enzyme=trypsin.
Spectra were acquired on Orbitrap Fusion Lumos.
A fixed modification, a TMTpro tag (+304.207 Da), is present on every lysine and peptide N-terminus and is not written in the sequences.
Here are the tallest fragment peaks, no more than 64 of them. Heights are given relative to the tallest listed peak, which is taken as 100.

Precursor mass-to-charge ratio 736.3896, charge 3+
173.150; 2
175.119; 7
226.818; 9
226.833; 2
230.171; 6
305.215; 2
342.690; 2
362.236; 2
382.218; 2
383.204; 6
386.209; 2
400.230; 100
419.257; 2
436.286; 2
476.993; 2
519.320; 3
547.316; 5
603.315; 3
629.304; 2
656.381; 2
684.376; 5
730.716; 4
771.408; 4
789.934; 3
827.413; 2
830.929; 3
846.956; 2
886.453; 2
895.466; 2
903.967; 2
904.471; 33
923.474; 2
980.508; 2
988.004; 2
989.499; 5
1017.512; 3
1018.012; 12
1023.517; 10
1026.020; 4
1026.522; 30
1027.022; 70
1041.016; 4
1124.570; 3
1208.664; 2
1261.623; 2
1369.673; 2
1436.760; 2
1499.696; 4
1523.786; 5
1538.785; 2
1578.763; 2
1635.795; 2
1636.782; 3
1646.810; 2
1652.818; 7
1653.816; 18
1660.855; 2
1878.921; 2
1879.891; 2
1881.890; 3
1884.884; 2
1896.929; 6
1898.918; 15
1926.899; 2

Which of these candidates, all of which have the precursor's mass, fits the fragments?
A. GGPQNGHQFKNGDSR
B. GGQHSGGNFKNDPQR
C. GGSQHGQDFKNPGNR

Candidate B.

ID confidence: 0.99
Fragment ions: y1 at 175.119, y3 at 400.230, y5 at 629.304, y7 at 1208.664, y10 at 1436.760, y11 at 1523.786, y12 at 1660.855, y12(2+) at 830.929, y14(2+) at 923.474, b1 at 362.236, b2 at 419.257, b3 at 547.316, b4 at 684.376, b4(2+) at 342.690, b5 at 771.408, b5(2+) at 386.209, b10(2+) at 789.934, b11(2+) at 846.956, b12(2+) at 904.471, y3-18 at 382.218, y3-17 at 383.204, y13-17(2+) at 886.453, b12-18(2+) at 895.466, a3 at 519.320, a4 at 656.381, precursor-17(3+) at 730.716, tag ion at 305.215